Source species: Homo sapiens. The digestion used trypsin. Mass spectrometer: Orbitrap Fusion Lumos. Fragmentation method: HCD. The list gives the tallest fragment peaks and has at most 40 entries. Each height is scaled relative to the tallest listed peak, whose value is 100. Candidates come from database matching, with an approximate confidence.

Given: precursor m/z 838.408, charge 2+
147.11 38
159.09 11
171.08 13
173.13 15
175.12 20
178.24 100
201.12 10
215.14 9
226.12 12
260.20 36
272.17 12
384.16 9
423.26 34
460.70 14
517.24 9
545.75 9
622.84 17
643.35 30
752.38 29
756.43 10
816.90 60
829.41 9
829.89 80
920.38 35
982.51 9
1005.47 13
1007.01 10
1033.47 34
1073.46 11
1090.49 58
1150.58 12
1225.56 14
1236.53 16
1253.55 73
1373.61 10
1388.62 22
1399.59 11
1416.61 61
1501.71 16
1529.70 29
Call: (+43.01)-ESGDRNFAIGYYLK [fairly high]
Elemental formula: C75H110N20O24
Monoisotopic mass: 1674.8002 Da
Explained intensity: 70%
Bonds covered: 8 of 13
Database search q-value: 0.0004
Protein: Glutaminase kidney isoform, mitochondrial (GLS, O94925)
Position in protein: 383-396
Observed mass: 1674.801 Da
Fragment annotation:
147.11 38 y1
159.09 11 ?
171.08 13 ?
173.13 15 ?
175.12 20 ?
178.24 100 ?
201.12 10 ?
215.14 9 ?
226.12 12 ?
260.20 36 y2
272.17 12 ?
384.16 9 internal GYY
423.26 34 y3
460.70 14 b8^2
517.24 9 b9^2
545.75 9 b10^2
622.84 17 y10^2
643.35 30 y5
752.38 29 y13^2
756.43 10 y6
816.90 60 ?
829.41 9 p-H2O^2
829.89 80 p-NH3^2
920.38 35 b8
982.51 9 ?
1005.47 13 a9
1007.01 10 ?
1033.47 34 b9
1073.46 11 b10-NH3
1090.49 58 b10
1150.58 12 ?
1225.56 14 a11
1236.53 16 b11-NH3
1253.55 73 b11
1373.61 10 ?
1388.62 22 a12
1399.59 11 b12-NH3
1416.61 61 b12
1501.71 16 a13
1529.70 29 b13